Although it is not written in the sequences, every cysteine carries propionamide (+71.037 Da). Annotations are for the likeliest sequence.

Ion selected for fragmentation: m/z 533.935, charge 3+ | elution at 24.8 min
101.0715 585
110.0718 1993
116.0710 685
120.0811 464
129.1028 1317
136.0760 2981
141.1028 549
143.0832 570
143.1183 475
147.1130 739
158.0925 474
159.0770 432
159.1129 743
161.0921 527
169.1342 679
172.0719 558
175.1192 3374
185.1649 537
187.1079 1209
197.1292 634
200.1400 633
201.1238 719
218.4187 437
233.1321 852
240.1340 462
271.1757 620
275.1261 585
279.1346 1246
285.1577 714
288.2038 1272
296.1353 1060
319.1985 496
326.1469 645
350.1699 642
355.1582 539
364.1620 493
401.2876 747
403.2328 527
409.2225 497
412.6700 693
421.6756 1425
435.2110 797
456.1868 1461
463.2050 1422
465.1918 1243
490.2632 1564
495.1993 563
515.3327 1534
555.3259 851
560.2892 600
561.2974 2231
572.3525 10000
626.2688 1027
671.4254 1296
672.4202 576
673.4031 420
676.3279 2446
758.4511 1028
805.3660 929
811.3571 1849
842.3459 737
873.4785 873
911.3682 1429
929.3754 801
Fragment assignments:
| m/z | ion |
|---|---|
| 110.0718 | imm. H |
| 136.0760 | imm. Y |
| 158.0925 | y1-17 |
| 159.1129 | SV-28 internal |
| 161.0921 | a2 |
| 172.0719 | GN internal |
| 175.1192 | y1 |
| 187.1079 | SV internal |
| 271.1757 | y2-17 |
| 275.1261 | HH internal |
| 285.1577 | GNI internal |
| 288.2038 | y2 |
| 326.1469 | b3 |
| 355.1582 | b6-18^2 |
| 364.1620 | b6^2 |
| 401.2876 | y3 |
| 412.6700 | b7-18^2 |
| 421.6756 | b7^2 |
| 435.2110 | a4 |
| 456.1868 | b8-18^2 |
| 463.2050 | b4 |
| 465.1918 | b8^2 |
| 515.3327 | y4 |
| 555.3259 | y5-17 |
| 560.2892 | y10-18^2 |
| 572.3525 | y5 |
| 626.2688 | b5 |
| 671.4254 | y6 |
| 758.4511 | y7 |
| 842.3459 | b7 |
| 873.4785 | y8 |
| 911.3682 | b8-18 |
| 929.3754 | b8 |
Proposed peptide: STHHYTDSVGNILR
Confidence in the match: 99%
Other possibilities: none
Modified residues: none; Intensity explained: 63%; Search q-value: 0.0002; Measured neutral mass: 1598.783 Da; Residues whose order the peaks leave open: S1-H3

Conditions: Protein digestion was performed with trypsin. Run on Q Exactive.